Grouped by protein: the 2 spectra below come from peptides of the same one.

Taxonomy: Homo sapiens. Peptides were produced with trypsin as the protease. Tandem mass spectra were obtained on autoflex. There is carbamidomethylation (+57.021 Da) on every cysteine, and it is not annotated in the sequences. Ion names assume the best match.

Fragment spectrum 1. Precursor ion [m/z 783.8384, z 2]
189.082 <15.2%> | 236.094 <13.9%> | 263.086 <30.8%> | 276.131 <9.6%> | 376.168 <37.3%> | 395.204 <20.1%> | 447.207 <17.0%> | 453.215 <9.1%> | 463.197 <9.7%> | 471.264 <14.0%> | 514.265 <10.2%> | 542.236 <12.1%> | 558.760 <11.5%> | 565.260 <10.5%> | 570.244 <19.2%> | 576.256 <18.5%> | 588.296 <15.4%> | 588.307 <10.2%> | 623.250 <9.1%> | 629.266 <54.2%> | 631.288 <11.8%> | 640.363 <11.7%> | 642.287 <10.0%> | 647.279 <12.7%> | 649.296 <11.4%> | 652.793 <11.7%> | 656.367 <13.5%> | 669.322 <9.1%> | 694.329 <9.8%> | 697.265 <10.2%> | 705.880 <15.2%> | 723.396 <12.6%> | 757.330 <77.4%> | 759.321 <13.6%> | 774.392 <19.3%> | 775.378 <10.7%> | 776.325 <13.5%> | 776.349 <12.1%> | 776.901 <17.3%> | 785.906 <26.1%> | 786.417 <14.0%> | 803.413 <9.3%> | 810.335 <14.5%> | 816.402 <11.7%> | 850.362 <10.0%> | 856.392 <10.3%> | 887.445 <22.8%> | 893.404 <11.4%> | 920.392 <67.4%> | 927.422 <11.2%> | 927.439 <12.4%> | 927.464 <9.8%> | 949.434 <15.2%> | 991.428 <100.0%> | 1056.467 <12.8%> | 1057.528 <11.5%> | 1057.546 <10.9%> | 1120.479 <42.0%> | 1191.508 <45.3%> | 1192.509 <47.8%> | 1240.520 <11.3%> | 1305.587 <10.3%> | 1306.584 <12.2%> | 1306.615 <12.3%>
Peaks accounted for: 395.204 = y3 +YGR | 542.236 = y4 +M(+15.99) | 629.266 = y5 +S | 757.330 = y6 +Q | 920.392 = y7 +Y | 991.428 = y8 +A | 1120.479 = y9 +E | 1191.508 = y10 +A | 652.793 = y11^2 +I | 263.086 = b2 +MM | 376.168 = b3 +I | 447.207 = b4 +A | 576.256 = b5 +E | 647.279 = b6 +A | 856.392 = y7-CH4SO | 1056.467 = y9-CH4SO | 1192.509 = y10 M+1
Candidates, best first:
#1 MMIAEAYQSM(+15.99)YGR | firm

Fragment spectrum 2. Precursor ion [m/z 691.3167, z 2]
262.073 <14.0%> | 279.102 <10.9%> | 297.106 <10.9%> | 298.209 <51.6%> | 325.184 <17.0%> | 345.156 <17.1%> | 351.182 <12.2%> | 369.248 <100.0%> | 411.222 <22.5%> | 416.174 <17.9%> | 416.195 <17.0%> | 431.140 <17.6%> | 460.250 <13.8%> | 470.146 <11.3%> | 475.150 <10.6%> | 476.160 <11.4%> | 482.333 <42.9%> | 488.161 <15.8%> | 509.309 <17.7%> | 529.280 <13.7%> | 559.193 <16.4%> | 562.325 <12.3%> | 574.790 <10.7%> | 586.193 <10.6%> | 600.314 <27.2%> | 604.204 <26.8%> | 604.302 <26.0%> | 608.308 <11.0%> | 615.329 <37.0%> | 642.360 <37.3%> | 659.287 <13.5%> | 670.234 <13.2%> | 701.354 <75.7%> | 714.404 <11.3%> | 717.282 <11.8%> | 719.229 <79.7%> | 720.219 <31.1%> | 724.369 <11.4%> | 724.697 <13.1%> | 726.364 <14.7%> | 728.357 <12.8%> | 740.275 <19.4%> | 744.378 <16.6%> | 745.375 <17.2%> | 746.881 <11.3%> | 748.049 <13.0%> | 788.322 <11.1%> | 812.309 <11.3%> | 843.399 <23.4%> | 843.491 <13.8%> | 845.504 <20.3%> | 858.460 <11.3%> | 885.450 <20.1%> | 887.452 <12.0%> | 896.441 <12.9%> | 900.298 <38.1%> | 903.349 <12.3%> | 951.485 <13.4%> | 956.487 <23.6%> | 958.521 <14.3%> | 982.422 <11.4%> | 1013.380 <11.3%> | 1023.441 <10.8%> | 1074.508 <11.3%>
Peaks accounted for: 297.106 = y2 +DY | 740.275 = y7 | 900.298 = y8 +C | 1013.380 = y9 +I | 298.209 = b3 +ALL | 369.248 = b4 +A | 482.333 = b5 +I | 642.360 = b6 +C | 885.450 = b9 +AGD | 956.487 = b10 +A | 279.102 = y2-H2O | 345.156 = internal-AIC | 416.195 = internal-AICA | 431.140 = internal-DAED
Candidates, best first:
#1 ALLAICAGDAEDY | firm

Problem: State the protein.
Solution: Annexin A10 (ANXA10, Q9UJ72).

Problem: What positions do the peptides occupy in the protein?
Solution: MMIAEAYQSMYGR (53-65), ALLAICAGDAEDY (312-324).

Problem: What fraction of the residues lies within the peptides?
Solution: A total of 26 of 324 residues (8%).